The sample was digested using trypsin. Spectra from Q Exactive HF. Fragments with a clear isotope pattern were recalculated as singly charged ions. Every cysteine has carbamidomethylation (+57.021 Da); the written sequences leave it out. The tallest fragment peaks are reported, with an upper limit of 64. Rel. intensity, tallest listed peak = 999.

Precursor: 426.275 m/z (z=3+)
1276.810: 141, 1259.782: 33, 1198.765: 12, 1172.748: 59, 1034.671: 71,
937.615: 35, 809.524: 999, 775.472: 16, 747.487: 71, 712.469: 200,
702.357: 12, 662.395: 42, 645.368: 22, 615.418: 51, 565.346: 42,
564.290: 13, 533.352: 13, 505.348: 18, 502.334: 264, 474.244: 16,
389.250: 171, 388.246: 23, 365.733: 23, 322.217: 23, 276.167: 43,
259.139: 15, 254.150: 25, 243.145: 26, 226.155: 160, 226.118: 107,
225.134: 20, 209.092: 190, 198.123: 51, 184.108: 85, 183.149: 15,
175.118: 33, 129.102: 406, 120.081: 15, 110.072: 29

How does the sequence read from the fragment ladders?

Given a precursor m/z of 426.275 and a charge of 3+, the neutral mass equals 1275.803 Da.

y series from the C-terminal end, starting value H2O + H+ (19.018):
y1 175.118: +156.100 = R
y2 276.167: +101.049 = T
y3 389.250: +113.083 = L/I
y4 502.334: +113.084 = L/I
y5 615.418: +113.084 = L/I
y6 712.469: +97.051 = P
y7 809.524: +97.055 = P
y8 937.615: +128.091 = K
y9 1034.671: +97.056 = P
From the last y ion up to MH+: 242.14 = a gap, perhaps E + L/I, or K + N

Stepping through the b ions from the N-terminus, beginning from a proton (1.007):
b2 243.145: +242.138 = a gap, perhaps E + L/I, or K + N
b(n) 565.346: +322.201 = a stretch of undetermined residues
b(n) 662.395: +97.049 = P

Partial sequence: [242.138 Da]PKPPLLLTR. Any L could be I.

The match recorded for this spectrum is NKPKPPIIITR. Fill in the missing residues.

The gap of 242.138 is NK, calculated 242.138.
Whole peptide: calculated 1275.803 Da, measured 1275.803.

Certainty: high, 98%
Fragment annotation: 175.118 y_1 | 225.134 b_2-H2O | 226.118 b_2-NH3 | 226.155 internal KP | 243.145 b_2 | 259.139 y_2-NH3 | 276.167 y_2 | 388.246 b_7++ | 389.250 y_3 | 502.334 y_4 | 565.346 b_5 | 615.418 y_5 | 645.368 b_6-NH3 | 662.395 b_6 | 712.469 y_6 | 809.524 y_7 | 937.615 y_8 | 1034.671 y_9 | 1276.810 prec